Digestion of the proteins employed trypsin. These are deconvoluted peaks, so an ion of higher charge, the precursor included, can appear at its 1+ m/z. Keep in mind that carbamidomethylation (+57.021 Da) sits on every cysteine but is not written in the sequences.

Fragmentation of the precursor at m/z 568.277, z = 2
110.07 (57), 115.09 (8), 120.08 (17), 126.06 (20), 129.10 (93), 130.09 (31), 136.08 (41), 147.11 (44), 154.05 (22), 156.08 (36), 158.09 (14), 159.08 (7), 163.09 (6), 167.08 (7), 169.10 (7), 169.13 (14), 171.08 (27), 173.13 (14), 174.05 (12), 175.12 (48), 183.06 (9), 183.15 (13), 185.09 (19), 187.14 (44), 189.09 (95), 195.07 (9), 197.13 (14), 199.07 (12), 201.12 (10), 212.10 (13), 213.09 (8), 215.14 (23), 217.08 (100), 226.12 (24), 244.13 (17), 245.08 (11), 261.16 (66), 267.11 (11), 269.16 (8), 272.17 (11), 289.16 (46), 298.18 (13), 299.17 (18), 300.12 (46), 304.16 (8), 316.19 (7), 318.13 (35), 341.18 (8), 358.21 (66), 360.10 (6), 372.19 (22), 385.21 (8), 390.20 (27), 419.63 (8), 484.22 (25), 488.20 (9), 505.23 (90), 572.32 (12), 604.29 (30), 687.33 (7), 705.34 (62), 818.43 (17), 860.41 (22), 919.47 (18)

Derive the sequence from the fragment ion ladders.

The neutral mass is 1134.539 Da for the 2+ precursor at m/z 568.277.

Here is the y series, read from the C-terminus and starting from water plus a proton (19.018):
y1 147.11: +128.09 = K
y2 261.16: +114.05 = N
y3 390.20: +129.04 = E
y4 505.23: +115.03 = possibly D
y5 604.29: +99.06 = V
y6 705.34: +101.05 = T
y7 818.43: +113.09 = L/I
y8 919.47: +101.04 = T
End of the y ladder to MH+: 216.08 = a gap that could be D + T, or E + S

b fragments, read from the N-terminus, starting with one proton (1.007):
b2 217.08: +216.07 = a gap that could be D + T, or E + S
b3 318.13: +101.05 = T

Combined: <216.07>TLTV<115.03>ENK. These steps give only the mass of each gap. L = Leu or Ile.

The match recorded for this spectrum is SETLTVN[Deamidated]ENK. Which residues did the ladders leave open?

216.07 = SE (calculated 216.075)
115.03 = N[Deamidated] (calculated 115.027)
Whole peptide: calculated 1134.540 Da, measured 1134.539.

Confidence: 99%
Fragment matches:
y1-18: 129.10
y1-17: 130.09
y1: 147.11
internal TV-28: 173.13
internal TL-28: 187.14
a2: 189.09
internal TL-18: 197.13
b2-18: 199.07
internal TV: 201.12
internal TL: 215.14
b2: 217.08
y2-17: 244.13
internal N[Deamidated]E: 245.08
y2: 261.16
internal TLT-18: 298.18
b3-18: 300.12
internal TLT: 316.19
b3: 318.13
y3-18: 372.19
y3: 390.20
y4-17: 488.20
y4: 505.23
y5: 604.29
y6-18: 687.33
y6: 705.34
y7: 818.43
y8: 919.47